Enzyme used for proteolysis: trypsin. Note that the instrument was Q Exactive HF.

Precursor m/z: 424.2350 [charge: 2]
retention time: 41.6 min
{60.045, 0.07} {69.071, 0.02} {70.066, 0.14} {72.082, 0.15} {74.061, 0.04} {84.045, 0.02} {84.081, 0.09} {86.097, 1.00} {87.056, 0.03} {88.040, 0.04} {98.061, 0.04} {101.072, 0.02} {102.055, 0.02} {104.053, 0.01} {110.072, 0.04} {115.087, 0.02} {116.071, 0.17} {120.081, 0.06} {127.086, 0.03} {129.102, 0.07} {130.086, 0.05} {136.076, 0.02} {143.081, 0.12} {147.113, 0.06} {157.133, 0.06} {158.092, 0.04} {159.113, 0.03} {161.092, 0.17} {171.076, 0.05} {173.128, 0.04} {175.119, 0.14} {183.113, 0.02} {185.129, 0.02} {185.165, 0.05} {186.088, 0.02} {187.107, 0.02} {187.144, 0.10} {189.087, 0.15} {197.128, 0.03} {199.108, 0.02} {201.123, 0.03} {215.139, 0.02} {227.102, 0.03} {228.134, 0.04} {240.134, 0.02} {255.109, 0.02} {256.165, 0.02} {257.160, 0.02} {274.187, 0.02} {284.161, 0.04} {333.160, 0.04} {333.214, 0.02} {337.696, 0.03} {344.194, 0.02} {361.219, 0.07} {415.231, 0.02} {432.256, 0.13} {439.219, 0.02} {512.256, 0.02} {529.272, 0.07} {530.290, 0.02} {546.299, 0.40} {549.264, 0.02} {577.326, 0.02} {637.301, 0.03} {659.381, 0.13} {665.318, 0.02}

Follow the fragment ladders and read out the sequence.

The precursor has m/z 424.2350 and charge 2+, which gives a neutral mass of 846.455 Da.

y series from the C-terminal end, starting value H2O + H+ (19.018):
y1 175.119: +156.101 = R
y2 274.187: +99.068 = V
y3 361.219: +87.032 = S
y4 432.256: +71.037 = A
y5 546.299: +114.043 = N
y6 659.381: +113.082 = L/I
The gap from the last y ion to the whole peptide (MH+) is 188.08, which corresponds to possibly G + M, or S + T (order not shown)

What the steps support is <gap 188.08>LNASVR; they leave the rest open. Each L may be isoleucine.

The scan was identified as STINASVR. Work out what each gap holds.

ST weighs 188.080, for the gap of 188.08.
Total: 846.456 Da calculated, 846.455 Da from the precursor.

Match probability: 0.99
Fragment matches: imm. L/I = 86.097, y5 = 546.299, a2 = 161.092, b2 = 189.087, imm. V = 72.082, y1 = 175.119, y6 = 659.381, y4 = 432.256, internal TI-CO = 187.144, y5-NH3 = 529.272, a1 = 60.045, y3 = 361.219, b2-H2O = 171.076, y1-NH3 = 158.092, imm. T = 74.061, internal IN = 228.134, b3-H2O = 284.161, internal TI-H2O = 197.128, imm. N = 87.056, internal SV-CO = 159.113, y2-NH3 = 257.160, internal TI = 215.139, y3-NH3 = 344.194, internal SV = 187.107, internal NA = 186.088, p-H2O++ = 415.231, y2 = 274.187